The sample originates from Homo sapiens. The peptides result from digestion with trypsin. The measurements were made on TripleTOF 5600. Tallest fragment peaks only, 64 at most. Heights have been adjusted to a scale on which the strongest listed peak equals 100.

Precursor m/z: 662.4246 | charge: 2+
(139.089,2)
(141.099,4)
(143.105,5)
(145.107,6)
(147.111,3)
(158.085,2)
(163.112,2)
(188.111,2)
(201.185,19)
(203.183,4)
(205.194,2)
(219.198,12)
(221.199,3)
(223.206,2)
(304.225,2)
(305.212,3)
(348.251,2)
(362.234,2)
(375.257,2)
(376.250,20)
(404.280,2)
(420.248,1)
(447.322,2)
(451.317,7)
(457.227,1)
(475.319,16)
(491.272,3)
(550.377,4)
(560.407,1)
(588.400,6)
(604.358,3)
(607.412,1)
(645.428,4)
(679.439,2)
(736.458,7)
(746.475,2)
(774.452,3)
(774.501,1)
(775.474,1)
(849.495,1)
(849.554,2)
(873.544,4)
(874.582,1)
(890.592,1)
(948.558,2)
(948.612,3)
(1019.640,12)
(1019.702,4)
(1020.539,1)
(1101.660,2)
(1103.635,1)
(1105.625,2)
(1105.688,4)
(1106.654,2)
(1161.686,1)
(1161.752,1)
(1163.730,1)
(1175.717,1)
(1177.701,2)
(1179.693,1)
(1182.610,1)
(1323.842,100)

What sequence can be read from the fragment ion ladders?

In neutral form, the 2+ precursor at m/z 662.4246 has a mass of 1322.835 Da.

y series from the C-terminal end, starting value H2O + H+ (19.018):
y1 451.317: +432.299 = K(+304.21)
y2 550.377: +99.060 = V
y3 679.439: +129.062 = E
y4 736.458: +57.019 = G
y6 948.612: +212.154 = perhaps L/I + V (order unknown)
From the last y ion to the whole peptide (MH+): 375.23 = A with the terminal +304.21

With a proton (1.007) as the starting point, the b ladder from the N-terminus reads:
b1 376.250: +375.243 = A with the terminal +304.21
b2 475.319: +99.069 = V
b3 588.400: +113.081 = L/I
b4 645.428: +57.028 = G
b5 774.452: +129.024 = E
What is left from the last b ion to MH+ less water: 531.38 = perhaps K(+304.21) + V (order unknown)

Spectrum assigned to (itraq8)-AVLGEVK(itraq8) (calc. 1322.838 Da). The ladders do not distinguish L from I.

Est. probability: 0.99
Annotated peaks:
  305.212 tag ion
  348.251 a1
  376.250 b1
  447.322 a2
  451.317 y1
  475.319 b2
  550.377 y2
  560.407 a3
  588.400 b3
  645.428 b4
  679.439 y3
  736.458 y4
  746.475 a5
  774.452 b5
  873.544 b6
  948.612 y6
  1323.842 precursor